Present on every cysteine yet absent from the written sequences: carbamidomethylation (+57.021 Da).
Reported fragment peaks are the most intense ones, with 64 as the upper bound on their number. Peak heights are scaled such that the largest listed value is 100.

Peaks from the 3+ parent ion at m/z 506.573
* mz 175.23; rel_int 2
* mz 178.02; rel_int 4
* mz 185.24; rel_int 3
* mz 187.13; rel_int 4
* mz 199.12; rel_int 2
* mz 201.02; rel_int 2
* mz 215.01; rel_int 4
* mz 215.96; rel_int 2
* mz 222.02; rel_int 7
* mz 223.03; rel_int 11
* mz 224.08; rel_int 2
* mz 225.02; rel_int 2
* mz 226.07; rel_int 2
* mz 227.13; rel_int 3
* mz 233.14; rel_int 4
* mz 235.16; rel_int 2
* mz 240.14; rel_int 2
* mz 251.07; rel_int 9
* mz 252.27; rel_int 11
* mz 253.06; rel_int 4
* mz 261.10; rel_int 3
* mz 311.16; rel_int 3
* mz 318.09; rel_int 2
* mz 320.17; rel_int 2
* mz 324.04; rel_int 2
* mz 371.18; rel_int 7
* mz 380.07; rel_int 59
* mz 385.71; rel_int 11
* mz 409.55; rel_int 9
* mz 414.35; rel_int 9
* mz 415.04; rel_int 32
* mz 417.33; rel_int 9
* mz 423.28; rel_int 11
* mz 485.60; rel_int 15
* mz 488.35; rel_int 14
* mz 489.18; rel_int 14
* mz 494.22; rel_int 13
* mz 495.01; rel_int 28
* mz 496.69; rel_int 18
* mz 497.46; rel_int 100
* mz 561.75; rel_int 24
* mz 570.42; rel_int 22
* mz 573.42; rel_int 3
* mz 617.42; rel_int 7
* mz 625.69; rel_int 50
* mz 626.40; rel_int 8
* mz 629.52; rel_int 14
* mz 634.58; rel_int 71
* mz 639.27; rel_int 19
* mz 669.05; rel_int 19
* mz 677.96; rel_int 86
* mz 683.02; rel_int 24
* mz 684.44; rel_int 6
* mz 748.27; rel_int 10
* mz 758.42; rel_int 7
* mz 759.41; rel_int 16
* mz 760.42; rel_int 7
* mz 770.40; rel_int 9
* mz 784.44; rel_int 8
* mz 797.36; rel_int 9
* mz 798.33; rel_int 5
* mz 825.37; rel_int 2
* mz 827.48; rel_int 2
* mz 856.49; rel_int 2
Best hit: YSQQQLMETSHR[Label:13C(6)15N(4)]
How sure: 99%
Competing matches: none in contention
Monoisotopic mass: 1516.6968 Da
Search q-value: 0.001
Protein match: Beta-galactosidase (lacZ, P00722)
Position in protein: 963-974
Species: Escherichia coli
Order not shown by the fragments: Q4-L6, E8-H11
Fragment annotation:
* mz 175.23; rel_int 2; label none
* mz 178.02; rel_int 4; label none
* mz 185.24; rel_int 3; label y1
* mz 187.13; rel_int 4; label none
* mz 199.12; rel_int 2; label none
* mz 201.02; rel_int 2; label none
* mz 215.01; rel_int 4; label none
* mz 215.96; rel_int 2; label none
* mz 222.02; rel_int 7; label none
* mz 223.03; rel_int 11; label a2
* mz 224.08; rel_int 2; label none
* mz 225.02; rel_int 2; label none
* mz 226.07; rel_int 2; label none
* mz 227.13; rel_int 3; label none
* mz 233.14; rel_int 4; label b2-H2O
* mz 235.16; rel_int 2; label none
* mz 240.14; rel_int 2; label none
* mz 251.07; rel_int 9; label b2
* mz 252.27; rel_int 11; label none
* mz 253.06; rel_int 4; label none
* mz 261.10; rel_int 3; label none
* mz 311.16; rel_int 3; label none
* mz 318.09; rel_int 2; label none
* mz 320.17; rel_int 2; label y5 2+
* mz 324.04; rel_int 2; label none
* mz 371.18; rel_int 7; label none
* mz 380.07; rel_int 59; label none
* mz 385.71; rel_int 11; label y6 2+
* mz 409.55; rel_int 9; label none
* mz 414.35; rel_int 9; label none
* mz 415.04; rel_int 32; label none
* mz 417.33; rel_int 9; label none
* mz 423.28; rel_int 11; label y10 3+
* mz 485.60; rel_int 15; label none
* mz 488.35; rel_int 14; label none
* mz 489.18; rel_int 14; label b4-H2O
* mz 494.22; rel_int 13; label none
* mz 495.01; rel_int 28; label none
* mz 496.69; rel_int 18; label none
* mz 497.46; rel_int 100; label y8-H2O 2+
* mz 561.75; rel_int 24; label none
* mz 570.42; rel_int 22; label y9 2+
* mz 573.42; rel_int 3; label none
* mz 617.42; rel_int 7; label none
* mz 625.69; rel_int 50; label none
* mz 626.40; rel_int 8; label none
* mz 629.52; rel_int 14; label none
* mz 634.58; rel_int 71; label y10 2+
* mz 639.27; rel_int 19; label y5
* mz 669.05; rel_int 19; label none
* mz 677.96; rel_int 86; label y11 2+
* mz 683.02; rel_int 24; label none
* mz 684.44; rel_int 6; label none
* mz 748.27; rel_int 10; label b6
* mz 758.42; rel_int 7; label none
* mz 759.41; rel_int 16; label none
* mz 760.42; rel_int 7; label none
* mz 770.40; rel_int 9; label y6
* mz 784.44; rel_int 8; label none
* mz 797.36; rel_int 9; label none
* mz 798.33; rel_int 5; label none
* mz 825.37; rel_int 2; label none
* mz 827.48; rel_int 2; label none
* mz 856.49; rel_int 2; label none

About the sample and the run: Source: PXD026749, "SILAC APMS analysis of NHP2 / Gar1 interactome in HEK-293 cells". The sample is from Homo sapiens. Sample details: strain: HEK293 Flp-In T-REx; material: GFP-Trap immunoprecipitate from whole-cell extract; treatment: doxycycline induction of GFP-tagged bait; time: 3 h induction; extract: SDS-PAGE gel slices, in-gel trypsin digest; mixed silac conditions: parental control cells (light), GFP-NHP2 (medium), GFP-GAR1 (heavy). Proteolysis was carried out with trypsin. These spectra were measured on LTQ Orbitrap Elite. MS2 resolution: low (0.5 m/z tolerance).